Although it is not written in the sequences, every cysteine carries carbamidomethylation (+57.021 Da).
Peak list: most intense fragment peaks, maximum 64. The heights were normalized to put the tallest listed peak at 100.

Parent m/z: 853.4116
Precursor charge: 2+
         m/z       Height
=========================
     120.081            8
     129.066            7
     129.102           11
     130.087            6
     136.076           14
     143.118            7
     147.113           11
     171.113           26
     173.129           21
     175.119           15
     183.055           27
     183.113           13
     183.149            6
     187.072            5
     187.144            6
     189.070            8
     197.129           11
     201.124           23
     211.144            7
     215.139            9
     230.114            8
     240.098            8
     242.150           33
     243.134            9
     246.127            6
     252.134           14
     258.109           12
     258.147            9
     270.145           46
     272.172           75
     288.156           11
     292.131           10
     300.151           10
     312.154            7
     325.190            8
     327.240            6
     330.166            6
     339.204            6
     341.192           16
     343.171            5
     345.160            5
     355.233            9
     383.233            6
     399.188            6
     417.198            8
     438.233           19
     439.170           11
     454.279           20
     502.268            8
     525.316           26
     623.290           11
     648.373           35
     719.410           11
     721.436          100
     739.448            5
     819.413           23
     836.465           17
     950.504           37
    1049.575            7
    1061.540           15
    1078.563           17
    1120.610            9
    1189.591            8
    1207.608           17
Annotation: 175.119 = y1 +R, 272.172 = y2 +P, 439.170 = y3 +S[Phospho], 623.290 = y5 +AL, 819.413 = y7 +PV, 201.124 = b2 +LS, 288.156 = b3 +S, 341.192 = y3-H3PO4, 454.279 = y4-H3PO4, 525.316 = y5-H3PO4, 721.436 = y7-H3PO4, 836.465 = y8-H3PO4, 950.504 = y9-H3PO4, 1078.563 = y10-H3PO4, 1207.608 = y11-H3PO4, 183.113 = b2-H2O, 270.145 = b3-H2O, 383.233 = b4-H2O, 173.129 = a2, 143.118 = internal-VA-CO, 171.113 = internal-VA, 197.129 = internal-PV, 215.139 = internal-LE-CO, 230.114 = internal-EQ-CO, 240.098 = internal-EQ-H2O, 243.134 = internal-LE, 258.109 = internal-EQ, 312.154 = internal-DPV, 330.166 = internal-SLE, 417.198 = internal-SSLE
Proposed sequence: LSSLEQNDPVALS[Phospho]PR, probability 0.99
PTMs: phosphorylation on S13
Monoisotopic mass: 1704.8084 Da
Share of listed intensity explained: 63%
Backbone bonds with an ion: 7 of 14
Measured neutral mass: 1704.809 Da

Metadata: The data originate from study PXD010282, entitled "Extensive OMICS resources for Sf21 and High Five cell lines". Species listed for the study: Spodoptera frugiperda and Trichoplusia ni. Recorded for this sample: strain: Sf21; material: cells; extract: tryptic peptides, high pH reversed-phase prefractionated; method: MaxQuant Andromeda peak list, HCD FTMS. Digestion was done with trypsin. Note that fragments of known charge are reported as if singly charged.